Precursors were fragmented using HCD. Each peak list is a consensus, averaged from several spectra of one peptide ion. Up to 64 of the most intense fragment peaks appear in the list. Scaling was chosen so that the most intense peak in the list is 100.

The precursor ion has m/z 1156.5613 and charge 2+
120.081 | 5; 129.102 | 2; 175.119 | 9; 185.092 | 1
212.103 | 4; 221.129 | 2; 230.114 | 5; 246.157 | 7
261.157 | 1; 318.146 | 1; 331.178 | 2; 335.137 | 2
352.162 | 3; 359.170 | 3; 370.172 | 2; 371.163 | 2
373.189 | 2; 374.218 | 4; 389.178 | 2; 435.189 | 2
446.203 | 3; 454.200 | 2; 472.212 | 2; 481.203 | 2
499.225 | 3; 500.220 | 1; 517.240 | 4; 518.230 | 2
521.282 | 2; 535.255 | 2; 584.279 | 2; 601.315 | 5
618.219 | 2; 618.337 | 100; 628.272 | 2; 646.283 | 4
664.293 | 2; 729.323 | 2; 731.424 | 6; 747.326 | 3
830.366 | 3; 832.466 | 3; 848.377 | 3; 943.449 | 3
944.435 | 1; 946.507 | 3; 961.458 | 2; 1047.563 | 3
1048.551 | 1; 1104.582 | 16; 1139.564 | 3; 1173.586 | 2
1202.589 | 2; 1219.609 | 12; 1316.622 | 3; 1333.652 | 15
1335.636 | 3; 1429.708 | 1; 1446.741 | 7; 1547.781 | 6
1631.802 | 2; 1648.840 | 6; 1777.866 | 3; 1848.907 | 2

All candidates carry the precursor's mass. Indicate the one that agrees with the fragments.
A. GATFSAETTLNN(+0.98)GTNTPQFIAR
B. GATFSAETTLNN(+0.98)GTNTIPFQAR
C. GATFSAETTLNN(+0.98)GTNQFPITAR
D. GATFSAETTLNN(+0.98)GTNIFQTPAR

B, which is GATFSAETTLNN(+0.98)GTNTIPFQAR.

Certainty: 0.99
Matched peaks:
| m/z | ion |
|---|---|
| 120.081 | imm F |
| 175.119 | y1 |
| 212.103 | b3-H2O |
| 230.114 | b3 |
| 246.157 | y2 |
| 359.170 | b4-H2O |
| 373.189 | int(PFQ) |
| 374.218 | y3 |
| 435.189 | int(FSAE) |
| 446.203 | b5-H2O |
| 517.240 | b6-H2O |
| 521.282 | y4 |
| 535.255 | b6 |
| 601.315 | y5-NH3 |
| 618.337 | y5 |
| 646.283 | b7-H2O |
| 664.293 | b7 |
| 731.424 | y6 |
| 747.326 | b8-H2O |
| 832.466 | y7 |
| 848.377 | b9-H2O |
| 946.507 | y8 |
| 961.458 | b10-H2O |
| 1047.563 | y9 |
| 1048.551 | y9 M+1 |
| 1104.582 | y10 |
| 1202.589 | y11-NH3 |
| 1219.609 | y11 |
| 1316.622 | y12-NH3 |
| 1333.652 | y12 |
| 1429.708 | y13-NH3 |
| 1446.741 | y13 |
| 1547.781 | y14 |
| 1631.802 | y15-NH3 |
| 1648.840 | y15 |
| 1777.866 | y16 |
| 1848.907 | y17 |